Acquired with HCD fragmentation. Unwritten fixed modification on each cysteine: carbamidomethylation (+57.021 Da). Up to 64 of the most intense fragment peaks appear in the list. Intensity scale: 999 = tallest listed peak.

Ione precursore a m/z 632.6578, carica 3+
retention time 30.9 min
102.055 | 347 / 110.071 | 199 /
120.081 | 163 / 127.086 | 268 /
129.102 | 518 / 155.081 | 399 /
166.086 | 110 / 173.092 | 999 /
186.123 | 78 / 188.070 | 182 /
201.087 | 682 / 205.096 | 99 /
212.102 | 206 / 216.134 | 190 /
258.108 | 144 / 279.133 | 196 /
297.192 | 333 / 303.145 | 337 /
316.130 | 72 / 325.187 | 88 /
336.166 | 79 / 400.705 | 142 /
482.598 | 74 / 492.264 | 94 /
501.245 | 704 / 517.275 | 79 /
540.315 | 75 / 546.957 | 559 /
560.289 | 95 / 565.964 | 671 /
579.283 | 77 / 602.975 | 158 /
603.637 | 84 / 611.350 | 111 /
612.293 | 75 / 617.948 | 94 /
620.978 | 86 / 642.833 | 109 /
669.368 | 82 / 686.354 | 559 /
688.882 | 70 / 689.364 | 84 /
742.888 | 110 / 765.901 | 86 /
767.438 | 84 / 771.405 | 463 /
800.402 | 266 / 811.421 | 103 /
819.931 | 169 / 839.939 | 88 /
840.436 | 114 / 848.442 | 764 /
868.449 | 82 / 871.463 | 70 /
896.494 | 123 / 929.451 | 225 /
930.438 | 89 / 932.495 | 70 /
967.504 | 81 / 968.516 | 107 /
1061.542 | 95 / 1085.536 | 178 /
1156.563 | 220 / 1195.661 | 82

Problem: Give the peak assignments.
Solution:
173.09 a2
848.44 y17++
501.25 y4
201.09 b2
565.96 y17+++
546.96 y16+++
686.35 y6
771.41 y15++
155.08 internal GP
102.06 imm. E
303.15 y2
127.09 internal GP-CO
800.40 y7
929.45 y8
1156.56 y11
212.10 internal GPG
110.07 imm. H
216.13 internal SK
1085.54 y10
819.93 y16++
120.08 imm. F
258.11 b3
400.71 y7++
742.89 y14++
166.09 y1
642.83 y12++
811.42 b9
325.19 internal GPGL
689.36 b15-H2O++
868.45 b10
336.17 internal PTH
186.12 internal GK
612.29 b7

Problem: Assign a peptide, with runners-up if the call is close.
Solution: AEGPGLSKAGVENGKPTHF [99%]